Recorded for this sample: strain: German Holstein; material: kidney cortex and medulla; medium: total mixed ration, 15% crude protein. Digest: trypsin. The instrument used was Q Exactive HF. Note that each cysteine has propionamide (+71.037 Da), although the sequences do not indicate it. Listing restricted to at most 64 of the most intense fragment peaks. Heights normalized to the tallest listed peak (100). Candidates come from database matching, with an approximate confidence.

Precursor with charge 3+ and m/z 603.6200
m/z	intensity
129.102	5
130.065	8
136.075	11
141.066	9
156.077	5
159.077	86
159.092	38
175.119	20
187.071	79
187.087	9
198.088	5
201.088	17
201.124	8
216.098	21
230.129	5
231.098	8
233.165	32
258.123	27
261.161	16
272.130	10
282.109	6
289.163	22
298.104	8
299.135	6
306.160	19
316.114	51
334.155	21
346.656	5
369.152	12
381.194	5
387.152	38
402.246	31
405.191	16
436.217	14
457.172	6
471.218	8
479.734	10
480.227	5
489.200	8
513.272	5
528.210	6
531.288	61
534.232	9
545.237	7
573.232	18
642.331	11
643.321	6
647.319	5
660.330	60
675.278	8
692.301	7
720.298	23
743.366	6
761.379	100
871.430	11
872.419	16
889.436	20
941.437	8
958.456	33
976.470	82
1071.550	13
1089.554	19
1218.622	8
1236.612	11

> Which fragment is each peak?
175.119 is y1 +R | 289.163 is y2 +N | 402.246 is y3 +L | 531.288 is y4 +E | 660.330 is y5 +E | 761.379 is y6 +T | 381.194 is y6²⁺ | 889.436 is y7 +Q | 976.470 is y8 +S | 1089.554 is y9 +I | 1236.612 is y10 +F | 187.071 is b2 +DA | 316.114 is b3 +E | 387.152 is b4 +A | 573.232 is b5 +W | 720.298 is b6 +F | 513.272 is y4-H2O | 743.366 is y6-H2O | 871.430 is y7-H2O | 872.419 is y7-NH3 | 436.217 is y7-H2O²⁺ | 958.456 is y8-H2O | 479.734 is y8-H2O²⁺ | 480.227 is y8-NH3²⁺ | 1071.550 is y9-H2O | 1218.622 is y10-H2O | 298.104 is b3-H2O | 159.077 is a2 | 545.237 is a5 | 692.301 is a6 | 198.088 is int(SQ-H2O) | 201.088 is int(AE) | 201.124 is int(IS) | 216.098 is int(SQ) | 230.129 is int(AW-CO) | 231.098 is int(TE) | 233.165 is int(FI-CO) | 258.123 is int(AW) | 261.161 is int(FI) | 306.160 is int(WF-CO) | 334.155 is int(WF) | 405.191 is int(AWF) | 534.232 is int(EAWF) | 159.092 is imm(W)

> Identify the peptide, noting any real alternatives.
DAEAWFISQTEELNR (confident, 99%)

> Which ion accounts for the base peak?
That's y6 at m/z 761.379, in other words the last 6 residues (TEELNR), charge 1+.

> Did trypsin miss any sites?
None.